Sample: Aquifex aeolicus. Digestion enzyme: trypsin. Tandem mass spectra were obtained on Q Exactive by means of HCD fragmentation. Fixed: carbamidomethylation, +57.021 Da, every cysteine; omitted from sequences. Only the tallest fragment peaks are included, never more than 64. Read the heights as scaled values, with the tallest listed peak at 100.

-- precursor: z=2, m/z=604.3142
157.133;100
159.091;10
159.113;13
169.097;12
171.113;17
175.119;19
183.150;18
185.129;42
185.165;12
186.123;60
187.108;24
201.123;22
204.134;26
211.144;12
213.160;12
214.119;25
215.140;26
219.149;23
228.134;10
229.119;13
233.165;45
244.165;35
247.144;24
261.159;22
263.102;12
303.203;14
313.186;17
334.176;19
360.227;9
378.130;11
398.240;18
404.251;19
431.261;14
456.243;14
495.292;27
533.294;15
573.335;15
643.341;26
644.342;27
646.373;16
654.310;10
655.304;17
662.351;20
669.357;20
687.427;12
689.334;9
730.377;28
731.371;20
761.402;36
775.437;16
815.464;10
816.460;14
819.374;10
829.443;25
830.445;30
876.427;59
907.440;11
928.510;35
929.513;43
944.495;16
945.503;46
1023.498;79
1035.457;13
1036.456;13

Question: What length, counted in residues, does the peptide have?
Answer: It has 11 residues.

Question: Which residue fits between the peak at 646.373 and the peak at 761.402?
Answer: The match is aspartate (D): gap 115.029, residue mass 115.027.

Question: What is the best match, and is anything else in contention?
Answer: ALFDDLETVGK (confidence 0.99)

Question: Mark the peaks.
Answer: y2 +GK at 204.134; y3 +V at 303.203; y4 +T at 404.251; y5 +E at 533.294; y6 +L at 646.373; y7 +D at 761.402; y8 +D at 876.427; y9 +F at 1023.498; b2 +AL at 185.129; y2-H2O at 186.123; y2-NH3 at 187.108; a2 at 157.133; internal-FDD at 378.130

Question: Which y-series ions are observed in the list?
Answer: y2, y3, y4, y5, y6, y7, y8 and y9.

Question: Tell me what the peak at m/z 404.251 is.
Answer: m/z 404.251 = y4; the last 4 residues (TVGK), charge 1+.